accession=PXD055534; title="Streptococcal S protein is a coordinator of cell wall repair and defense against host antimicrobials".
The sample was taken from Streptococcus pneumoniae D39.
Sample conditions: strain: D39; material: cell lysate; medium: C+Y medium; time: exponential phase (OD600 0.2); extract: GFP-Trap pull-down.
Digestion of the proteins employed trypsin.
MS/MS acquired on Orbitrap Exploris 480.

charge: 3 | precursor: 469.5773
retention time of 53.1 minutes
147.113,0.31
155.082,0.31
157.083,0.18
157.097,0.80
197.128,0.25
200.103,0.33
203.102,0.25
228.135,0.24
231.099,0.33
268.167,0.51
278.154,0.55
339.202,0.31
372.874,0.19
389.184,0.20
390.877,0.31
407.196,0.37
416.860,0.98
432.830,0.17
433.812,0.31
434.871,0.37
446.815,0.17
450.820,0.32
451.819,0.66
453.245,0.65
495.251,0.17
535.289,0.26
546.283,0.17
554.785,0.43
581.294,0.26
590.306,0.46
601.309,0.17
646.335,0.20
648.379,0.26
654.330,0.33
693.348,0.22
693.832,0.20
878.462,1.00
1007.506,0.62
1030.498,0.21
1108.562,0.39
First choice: VGAATETELKEMK
Chance of being right: 99%
Lower-ranked matches: none close
Mods: none
Elemental formula: C59H103N15O22S
Precursor mass error: -1.6 ppm
Share of listed intensity explained: 52%
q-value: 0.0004
Protein match: Chaperonin GroEL (groEL, Q04IQ3)
Location: 379-391
Protein's organism: Streptococcus pneumoniae
Residues the ladder does not order: T7-E8
Fragment annotation: y7 = 878.46, b2 = 157.10, y8 = 1007.51, y2 = 278.15, y10(2+) = 590.31, y9(2+) = 554.79, y9 = 1108.56, y3 = 407.20, TE internal = 231.10, y12(2+) = 654.33, GAA internal = 200.10, y1 = 147.11, y5 = 648.38, y4 = 535.29, y10-18(2+) = 581.29, TE-28 internal = 203.10, b3 = 228.14, y3-18 = 389.18, y8-18(2+) = 495.25